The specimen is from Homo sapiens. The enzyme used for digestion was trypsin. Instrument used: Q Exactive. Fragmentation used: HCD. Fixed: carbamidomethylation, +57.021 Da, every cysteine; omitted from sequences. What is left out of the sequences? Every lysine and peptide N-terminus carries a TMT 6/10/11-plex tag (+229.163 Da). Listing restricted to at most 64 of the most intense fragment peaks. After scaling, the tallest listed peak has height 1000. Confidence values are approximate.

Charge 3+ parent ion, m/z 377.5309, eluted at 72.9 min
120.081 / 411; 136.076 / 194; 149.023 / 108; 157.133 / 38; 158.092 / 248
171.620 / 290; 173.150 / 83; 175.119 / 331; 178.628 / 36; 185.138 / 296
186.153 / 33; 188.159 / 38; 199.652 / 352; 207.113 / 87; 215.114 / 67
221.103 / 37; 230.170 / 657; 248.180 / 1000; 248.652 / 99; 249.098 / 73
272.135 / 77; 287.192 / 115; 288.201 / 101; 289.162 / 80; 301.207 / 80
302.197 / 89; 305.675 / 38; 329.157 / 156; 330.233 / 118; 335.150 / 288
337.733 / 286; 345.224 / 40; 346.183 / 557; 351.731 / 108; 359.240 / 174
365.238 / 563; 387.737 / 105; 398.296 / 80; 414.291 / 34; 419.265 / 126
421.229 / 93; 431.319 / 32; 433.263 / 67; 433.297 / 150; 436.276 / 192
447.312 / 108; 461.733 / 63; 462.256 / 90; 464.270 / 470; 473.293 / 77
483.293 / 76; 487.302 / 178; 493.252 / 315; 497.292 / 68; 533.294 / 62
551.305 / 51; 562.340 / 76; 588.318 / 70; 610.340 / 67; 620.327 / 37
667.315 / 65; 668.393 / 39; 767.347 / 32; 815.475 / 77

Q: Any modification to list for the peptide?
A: No modifications to list.

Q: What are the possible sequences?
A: AYSSFGGGR
Posterior probability: 0.99

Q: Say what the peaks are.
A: 120.08 F immonium; 136.08 Y immonium; 158.09 y1-17; 175.12 y1; 215.11 y2-17; 230.17 whole tag; 272.14 y3-17; 289.16 y3; 301.21 b1; 329.16 y4-17; 346.18 y4; 436.28 a2; 464.27 b2; 493.25 y5; 533.29 b3-18; 551.31 b3; 620.33 b4-18; 667.32 y7

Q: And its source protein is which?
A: Eukaryotic translation initiation factor 4H (EIF4H, Q15056), residues 11 to 19.

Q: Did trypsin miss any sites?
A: None were missed.

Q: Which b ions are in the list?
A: b1, b2 and b3.